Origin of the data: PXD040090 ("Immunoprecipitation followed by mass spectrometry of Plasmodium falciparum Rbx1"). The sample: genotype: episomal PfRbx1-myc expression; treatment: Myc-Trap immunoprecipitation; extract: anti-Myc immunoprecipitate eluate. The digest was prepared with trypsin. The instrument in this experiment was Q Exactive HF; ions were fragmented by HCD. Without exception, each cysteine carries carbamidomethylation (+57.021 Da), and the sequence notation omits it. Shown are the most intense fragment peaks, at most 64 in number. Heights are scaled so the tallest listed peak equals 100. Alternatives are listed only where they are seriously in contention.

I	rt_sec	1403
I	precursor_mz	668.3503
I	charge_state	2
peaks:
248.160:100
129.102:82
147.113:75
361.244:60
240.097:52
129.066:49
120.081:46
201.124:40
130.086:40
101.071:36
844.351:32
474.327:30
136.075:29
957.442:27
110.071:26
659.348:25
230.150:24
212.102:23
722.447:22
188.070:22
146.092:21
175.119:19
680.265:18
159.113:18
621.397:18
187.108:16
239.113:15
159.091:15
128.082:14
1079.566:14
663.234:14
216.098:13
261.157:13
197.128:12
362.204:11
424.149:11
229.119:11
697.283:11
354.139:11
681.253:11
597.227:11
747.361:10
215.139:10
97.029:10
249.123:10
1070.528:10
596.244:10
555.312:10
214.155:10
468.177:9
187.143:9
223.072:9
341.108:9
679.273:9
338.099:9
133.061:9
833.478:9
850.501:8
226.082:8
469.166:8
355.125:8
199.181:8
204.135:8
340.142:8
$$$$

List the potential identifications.
QQDNQTFLLTK
Probability correct: 99%

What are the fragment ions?
101.071 = a1, 120.081 = Imm-F, 129.102 = y1-18, 130.086 = y1-17, 147.113 = y1, 187.143 = int. LT-28, 197.128 = int. LT-18, 215.139 = int. LT, 230.150 = y2-18, 239.113 = b2-18, 240.097 = b2-17, 248.160 = y2, 249.123 = int. TF, 261.157 = int. FL, 354.139 = b3-18, 355.125 = b3-17, 361.244 = y3, 362.204 = int. TFL, 469.166 = b4-17, 474.327 = y4, 596.244 = b5-18, 597.227 = b5-17, 621.397 = y5, 659.348 = precursor-18^2+, 697.283 = b6-18, 722.447 = y6, 833.478 = y7-17, 844.351 = b7-18, 850.501 = y7, 957.442 = b8-18, 1070.528 = b9-18, 1079.566 = y9

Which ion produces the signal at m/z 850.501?
m/z: 850.501 | Ion: y7 | Description: the last 7 residues (QTFLLTK), charge 1+

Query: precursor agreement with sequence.
The theoretical value, m/z 668.3488, yields a relative error of +2.3 ppm.

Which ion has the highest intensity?
m/z 248.160 is identified as y2, representing the last 2 residues (TK), charge 1+.

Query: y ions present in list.
y1, y2, y3, y4, y5, y6, y7 and y9.